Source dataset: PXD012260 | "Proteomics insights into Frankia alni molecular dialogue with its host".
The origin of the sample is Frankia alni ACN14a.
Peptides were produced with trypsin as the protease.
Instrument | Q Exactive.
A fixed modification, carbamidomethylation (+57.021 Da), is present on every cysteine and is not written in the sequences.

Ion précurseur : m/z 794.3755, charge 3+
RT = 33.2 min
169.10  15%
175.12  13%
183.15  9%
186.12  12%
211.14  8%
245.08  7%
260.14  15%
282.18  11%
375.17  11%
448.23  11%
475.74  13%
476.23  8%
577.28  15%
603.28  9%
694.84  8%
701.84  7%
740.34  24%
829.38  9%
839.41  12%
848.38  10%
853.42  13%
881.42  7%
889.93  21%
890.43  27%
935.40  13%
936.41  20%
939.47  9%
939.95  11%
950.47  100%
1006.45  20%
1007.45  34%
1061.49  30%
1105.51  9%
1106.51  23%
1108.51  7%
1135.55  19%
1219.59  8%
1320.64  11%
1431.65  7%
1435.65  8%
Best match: MKDEVTGGKDGQGQPLYEWSR
Match confidence: very high
Modified residues: none
Molecular formula: C102H157N29O35S
Theoretical neutral mass: 2380.1118 Da
Error: -3.0 ppm
Protein match: Uncharacterized protein (FRAAL2787, Q0RM21)
Location: 1-21
Protein's organism: Frankia alni
Neutral mass: 2380.105 Da
Ions assigned: 950.47 y7, 1061.49 b10, 890.43 y16++ iso1, 740.34 y5, 889.93 y16++, 1135.55 y9, 260.14 b2, 577.28 y4, 475.74 y7++, 853.42 y6, 175.12 y1, 186.12 int(GK), 839.41 y15++, 448.23 y3, 1320.64 y11, 375.17 b3, 183.15 int(PL-CO), 939.47 y17++, 603.28 b5, 211.14 int(PL), 1435.65 y12, 1431.65 b14, 881.42 y16-NH3++, 245.08 int(DE)